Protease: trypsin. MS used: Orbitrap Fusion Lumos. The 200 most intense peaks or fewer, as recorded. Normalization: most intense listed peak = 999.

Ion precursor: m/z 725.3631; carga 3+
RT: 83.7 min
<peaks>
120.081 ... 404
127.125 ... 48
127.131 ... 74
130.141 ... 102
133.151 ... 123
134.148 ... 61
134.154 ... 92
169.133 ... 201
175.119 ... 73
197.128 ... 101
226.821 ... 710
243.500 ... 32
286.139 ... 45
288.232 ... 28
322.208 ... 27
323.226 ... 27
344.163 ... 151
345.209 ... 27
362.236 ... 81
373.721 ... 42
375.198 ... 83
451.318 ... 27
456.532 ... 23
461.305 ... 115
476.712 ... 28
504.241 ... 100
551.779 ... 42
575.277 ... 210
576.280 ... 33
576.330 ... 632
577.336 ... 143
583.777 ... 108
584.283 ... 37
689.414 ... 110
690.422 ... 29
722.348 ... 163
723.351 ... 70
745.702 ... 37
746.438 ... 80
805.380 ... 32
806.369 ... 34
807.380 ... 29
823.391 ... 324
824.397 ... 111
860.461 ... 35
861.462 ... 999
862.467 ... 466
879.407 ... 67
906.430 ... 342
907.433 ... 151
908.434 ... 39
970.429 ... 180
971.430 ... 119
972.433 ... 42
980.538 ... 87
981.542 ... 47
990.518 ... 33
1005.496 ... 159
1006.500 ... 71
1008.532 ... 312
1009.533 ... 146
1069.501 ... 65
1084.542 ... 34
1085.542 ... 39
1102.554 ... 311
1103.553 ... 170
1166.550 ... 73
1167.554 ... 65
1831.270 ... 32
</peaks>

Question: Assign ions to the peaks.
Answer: {"175.119": "y1 +R", "375.198": "y3 +AE", "504.241": "y4 +E", "575.277": "y5 +A", "722.348": "y6 +F", "823.391": "y7 +T", "970.429": "y8 +M(ox)", "1069.501": "y9 +V", "1166.550": "y10 +P", "583.777": "y10++", "362.236": "b1 +(tmtpro)-G", "461.305": "b2 +V", "576.330": "b3 +D", "689.414": "b4 +L", "746.438": "b5 +G", "861.462": "b6 +D", "1008.532": "b7 +F", "805.380": "y7-H2O", "806.369": "y7-NH3", "906.430": "y8-CH4SO", "476.712": "y8-H2O++", "1005.496": "y9-CH4SO", "1102.554": "y10-CH4SO", "551.779": "y10-CH4SO++", "990.518": "b7-H2O", "980.538": "a7", "169.133": "PV-CO internal", "197.128": "PV internal", "286.139": "DLG internal", "344.163": "PVM(ox) internal", "120.081": "immonium F", "127.125": "tag reporter", "127.131": "tag reporter", "130.141": "tag reporter", "133.151": "tag reporter", "134.148": "tag reporter", "134.154": "tag reporter", "576.280": "y5 13C", "577.336": "b3 13C", "584.283": "y10++ 13C", "690.422": "b4 13C", "723.351": "y6 13C", "807.380": "y7-NH3 13C", "824.397": "y7 13C", "862.467": "b6 13C", "907.433": "y8-CH4SO 13C", "908.434": "y8-CH4SO 13C2", "971.430": "y8 13C", "972.433": "y8 13C2", "981.542": "a7 13C", "1006.500": "y9-CH4SO 13C", "1009.533": "b7 13C", "1103.553": "y10-CH4SO 13C", "1167.554": "y10 13C"}

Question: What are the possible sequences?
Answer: (tmtpro)-GVDLGDFPVM(ox)TFAEAER [almost certain]

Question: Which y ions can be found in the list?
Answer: y1, y3, y4, y5, y6, y7, y8, y9 and y10.

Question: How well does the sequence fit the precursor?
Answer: Referenced to the computed m/z of 725.3635, the error is -0.5 ppm.

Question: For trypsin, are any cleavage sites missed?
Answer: It has none.